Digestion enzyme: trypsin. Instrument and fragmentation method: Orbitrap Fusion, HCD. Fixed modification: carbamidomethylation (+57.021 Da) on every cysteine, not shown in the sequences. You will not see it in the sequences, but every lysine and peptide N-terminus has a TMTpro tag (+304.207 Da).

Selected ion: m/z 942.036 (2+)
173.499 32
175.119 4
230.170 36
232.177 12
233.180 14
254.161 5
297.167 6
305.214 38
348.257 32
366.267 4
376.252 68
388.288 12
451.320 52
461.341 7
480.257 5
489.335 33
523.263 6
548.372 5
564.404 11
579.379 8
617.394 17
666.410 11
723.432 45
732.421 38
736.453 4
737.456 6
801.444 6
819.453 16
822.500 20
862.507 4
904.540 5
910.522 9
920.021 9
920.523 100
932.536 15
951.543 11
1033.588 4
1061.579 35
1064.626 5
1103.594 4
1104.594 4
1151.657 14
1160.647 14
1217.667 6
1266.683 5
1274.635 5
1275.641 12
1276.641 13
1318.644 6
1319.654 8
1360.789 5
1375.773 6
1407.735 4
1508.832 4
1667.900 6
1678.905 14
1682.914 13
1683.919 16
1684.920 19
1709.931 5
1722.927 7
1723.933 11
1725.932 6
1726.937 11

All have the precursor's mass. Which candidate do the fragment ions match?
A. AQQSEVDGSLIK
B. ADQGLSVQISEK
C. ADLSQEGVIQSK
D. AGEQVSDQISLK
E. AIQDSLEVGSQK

AIQDSLEVGSQK, choice E. Matches (b and y ions) = 4 for A, 3 for B, 7 for C, 4 for D and 18 for E.

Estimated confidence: 0.99
Fragment matches: cleaved tag at 305.214, a1 at 348.257, b1 at 376.252, y1 at 451.320, a2 at 461.341, b2 at 489.335, y2 at 579.379, b3 at 617.394, y3 at 666.410, y4 at 723.432, b4 at 732.421, b5-H2O at 801.444, b5 at 819.453, y5 at 822.500, a6 at 904.540, b6 at 932.536, y6 at 951.543, a7 at 1033.588, b7 at 1061.579, y7 at 1064.626, y8 at 1151.657, b8 at 1160.647, b9 at 1217.667, y9 at 1266.683